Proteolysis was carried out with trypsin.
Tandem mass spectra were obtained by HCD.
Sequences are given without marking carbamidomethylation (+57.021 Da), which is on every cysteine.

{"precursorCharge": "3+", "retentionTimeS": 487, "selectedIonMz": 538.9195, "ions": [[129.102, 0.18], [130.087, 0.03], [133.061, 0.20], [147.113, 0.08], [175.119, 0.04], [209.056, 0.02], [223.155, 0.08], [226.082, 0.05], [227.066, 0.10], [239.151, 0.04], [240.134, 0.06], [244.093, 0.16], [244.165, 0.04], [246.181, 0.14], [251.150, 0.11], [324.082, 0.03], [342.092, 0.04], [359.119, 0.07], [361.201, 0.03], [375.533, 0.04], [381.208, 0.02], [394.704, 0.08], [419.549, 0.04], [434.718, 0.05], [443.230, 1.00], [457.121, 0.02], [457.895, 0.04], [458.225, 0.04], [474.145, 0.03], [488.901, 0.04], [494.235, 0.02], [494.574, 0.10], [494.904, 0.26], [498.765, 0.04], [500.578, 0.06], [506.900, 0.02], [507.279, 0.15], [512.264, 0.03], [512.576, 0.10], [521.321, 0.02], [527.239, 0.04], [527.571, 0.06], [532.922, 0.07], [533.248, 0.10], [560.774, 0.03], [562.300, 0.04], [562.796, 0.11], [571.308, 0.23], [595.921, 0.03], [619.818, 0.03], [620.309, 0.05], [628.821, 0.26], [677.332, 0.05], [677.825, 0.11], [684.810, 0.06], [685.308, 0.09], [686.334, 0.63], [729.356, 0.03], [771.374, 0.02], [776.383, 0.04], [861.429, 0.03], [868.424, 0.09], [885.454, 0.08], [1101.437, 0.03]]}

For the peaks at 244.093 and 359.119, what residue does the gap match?
A residue mass of 115.027, that of aspartate (D), matches the observed gap of 115.026.

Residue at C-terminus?
Residue: arginine (R).

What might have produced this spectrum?
DQDDQKPGPSERSR (near certain)

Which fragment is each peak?
y1 (175.119), b2-H2O (226.082), b2-NH3 (227.066), b2 (244.093), b3-NH3 (342.092), b3 (359.119), y7++ (394.704), y11+++ (419.549), y8-NH3++ (434.718), y8++ (443.230), b4-NH3 (457.121), y12+++ (457.895), b4 (474.145), y9-NH3++ (498.765), y13+++ (500.578), y9++ (507.279), p-H2O+++ (532.922), p-NH3+++ (533.248), y10-H2O++ (562.300), y10-NH3++ (562.796), y10++ (571.308), y11-H2O++ (619.818), y11-NH3++ (620.309), y11++ (628.821), y12-H2O++ (677.332), y12-NH3++ (677.825), y12++ (686.334), y7-NH3 (771.374), y8-NH3 (868.424), y8 (885.454)